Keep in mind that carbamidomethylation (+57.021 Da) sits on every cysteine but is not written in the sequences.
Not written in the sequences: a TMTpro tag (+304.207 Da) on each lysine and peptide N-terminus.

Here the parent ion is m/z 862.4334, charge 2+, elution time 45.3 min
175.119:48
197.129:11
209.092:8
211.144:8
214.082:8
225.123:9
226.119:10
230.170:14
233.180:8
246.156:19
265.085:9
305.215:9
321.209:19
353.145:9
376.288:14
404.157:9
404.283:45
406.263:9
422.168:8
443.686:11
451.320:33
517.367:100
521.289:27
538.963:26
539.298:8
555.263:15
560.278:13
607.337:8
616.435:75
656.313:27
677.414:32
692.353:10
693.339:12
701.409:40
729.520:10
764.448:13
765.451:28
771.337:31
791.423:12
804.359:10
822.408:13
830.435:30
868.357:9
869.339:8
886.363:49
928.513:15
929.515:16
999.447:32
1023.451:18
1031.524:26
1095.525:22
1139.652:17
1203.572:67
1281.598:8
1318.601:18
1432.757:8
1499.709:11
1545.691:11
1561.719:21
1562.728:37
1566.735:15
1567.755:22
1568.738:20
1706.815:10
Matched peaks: 175.119: y1 | 701.409: y5 | 1031.524: y8 | 1203.572: y10 | 1318.601: y11 | 406.263: b1 | 521.289: b2 | 693.339: b4 | 1023.451: b7 | 305.215: cleaved tag
Candidate peptides:
1. TN[Deamidated]GDQSDQLVWR (50%)
2. something else (50%)
Measured neutral mass: 1722.852 Da

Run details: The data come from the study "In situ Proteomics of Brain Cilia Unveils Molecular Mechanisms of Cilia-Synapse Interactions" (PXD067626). The sample under study is from Mus musculus. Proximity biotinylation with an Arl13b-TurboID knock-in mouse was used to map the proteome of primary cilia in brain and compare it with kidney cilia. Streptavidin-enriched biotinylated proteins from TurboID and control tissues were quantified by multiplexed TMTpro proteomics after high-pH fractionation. Sample details: extract: streptavidin-enriched biotinylated proteins; fraction: fraction 3. Enzyme used for proteolysis: trypsin. Dissociation method: HCD.